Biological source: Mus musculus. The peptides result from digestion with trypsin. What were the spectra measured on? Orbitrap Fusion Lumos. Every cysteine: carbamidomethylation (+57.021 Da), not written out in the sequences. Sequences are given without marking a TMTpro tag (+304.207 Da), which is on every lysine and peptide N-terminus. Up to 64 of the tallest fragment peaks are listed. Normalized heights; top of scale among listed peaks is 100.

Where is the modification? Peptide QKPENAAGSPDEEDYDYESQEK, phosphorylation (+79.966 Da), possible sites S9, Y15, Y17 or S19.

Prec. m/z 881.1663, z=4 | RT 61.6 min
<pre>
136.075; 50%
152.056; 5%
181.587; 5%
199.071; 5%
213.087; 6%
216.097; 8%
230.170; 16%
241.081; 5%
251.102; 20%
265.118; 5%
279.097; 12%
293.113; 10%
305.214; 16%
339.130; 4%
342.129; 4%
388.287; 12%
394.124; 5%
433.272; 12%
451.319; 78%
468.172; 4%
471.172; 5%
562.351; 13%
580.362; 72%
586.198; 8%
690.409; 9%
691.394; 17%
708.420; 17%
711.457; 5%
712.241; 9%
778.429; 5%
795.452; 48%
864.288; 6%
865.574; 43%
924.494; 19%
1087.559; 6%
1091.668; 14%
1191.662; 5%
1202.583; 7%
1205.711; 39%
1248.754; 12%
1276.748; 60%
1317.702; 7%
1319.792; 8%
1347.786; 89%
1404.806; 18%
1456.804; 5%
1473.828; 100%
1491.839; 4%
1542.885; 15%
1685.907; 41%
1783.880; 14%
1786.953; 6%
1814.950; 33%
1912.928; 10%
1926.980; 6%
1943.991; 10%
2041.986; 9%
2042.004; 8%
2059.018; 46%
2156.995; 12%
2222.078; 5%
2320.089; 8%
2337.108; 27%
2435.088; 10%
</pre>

Placement on S9 fits b11 at 1783.880, b12 at 1912.928 and b14 at 2156.995; placement on Y15 does not. A fit to b11 at 1783.880, b14 at 2156.995 and b16 at 2435.088 is obtained with S9 and not with Y17. The evidence from y4 at 795.452, y5 at 924.494 and b11 at 1783.880 fits S9 and not S19. S9 is the site: QKPENAAGS(+79.97)PDEEDYDYESQEK.

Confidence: 99%
Assigned peaks:
- imm. Y, 136.08
- int(PD), 213.09
- int(SQ), 216.10
- int(DY-CO), 251.10
- int(YE-CO), 265.12
- int(DY), 279.10
- int(YE), 293.11
- cleaved tag, 305.21
- int(PDE), 342.13
- int(DYD), 394.12
- b1, 433.27
- y1, 451.32
- int(PDEE), 471.17
- y2-H2O, 562.35
- y2, 580.36
- int(PDEED), 586.20
- y3-H2O, 690.41
- y3-NH3, 691.39
- y3, 708.42
- y4-NH3, 778.43
- y4, 795.45
- b2, 865.57
- y5, 924.49
- y6, 1087.56
- b4, 1091.67
- y7, 1202.58
- b5, 1205.71
- a6, 1248.75
- b6, 1276.75
- a7, 1319.79
- b7, 1347.79
- b8, 1404.81
- b9-H3PO4, 1473.83
- b11-H3PO4, 1685.91
- b11, 1783.88
- b12-H3PO4, 1814.95
- b12, 1912.93
- b13-H3PO4, 1943.99
- b13, 2041.99
- b14-H3PO4, 2059.02
- b14, 2157.00
- b15-H3PO4, 2222.08
- b16-H3PO4, 2337.11
- b16, 2435.09